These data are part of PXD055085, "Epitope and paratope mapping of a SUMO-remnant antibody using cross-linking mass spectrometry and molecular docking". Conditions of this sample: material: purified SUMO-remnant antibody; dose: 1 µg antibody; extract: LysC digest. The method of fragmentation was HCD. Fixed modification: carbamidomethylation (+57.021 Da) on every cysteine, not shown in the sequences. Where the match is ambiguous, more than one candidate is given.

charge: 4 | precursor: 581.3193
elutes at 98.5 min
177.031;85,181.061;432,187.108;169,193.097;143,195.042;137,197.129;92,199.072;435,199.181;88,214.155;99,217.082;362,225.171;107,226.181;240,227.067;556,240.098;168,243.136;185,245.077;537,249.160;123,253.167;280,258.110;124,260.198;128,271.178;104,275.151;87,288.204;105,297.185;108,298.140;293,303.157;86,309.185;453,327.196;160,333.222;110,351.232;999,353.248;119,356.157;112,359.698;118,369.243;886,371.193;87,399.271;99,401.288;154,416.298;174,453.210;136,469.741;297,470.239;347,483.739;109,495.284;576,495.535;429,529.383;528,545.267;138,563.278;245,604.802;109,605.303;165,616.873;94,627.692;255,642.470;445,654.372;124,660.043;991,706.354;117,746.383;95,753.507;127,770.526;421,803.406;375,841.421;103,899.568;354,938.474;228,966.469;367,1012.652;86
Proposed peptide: EDVPSERYLGYLEQLLRLK via the M+1 peak (near certain)
PTMs: none; Elemental formula: C105H169N27O32; Calculated monoisotopic mass: 2320.2427 Da; Intensity explained: 43%; Observed mass: 2321.248 Da (M+1 peak)
Identified fragments: 217.08 = a2; 227.07 = b2-H2O; 245.08 = b2; 260.20 = y2; 371.19 = internal LEQ; 399.27 = y3-NH3; 416.30 = y3; 470.24 = internal PSER; 495.28 = y16++++; 495.54 = y16++++ iso1; 529.38 = y4; 545.27 = b9++; 616.87 = y10++; 627.69 = y15+++; 642.47 = y5; 660.04 = y16+++; 746.38 = internal PSERYL; 753.51 = y6-NH3; 770.53 = y6; 899.57 = y7; 1012.65 = y8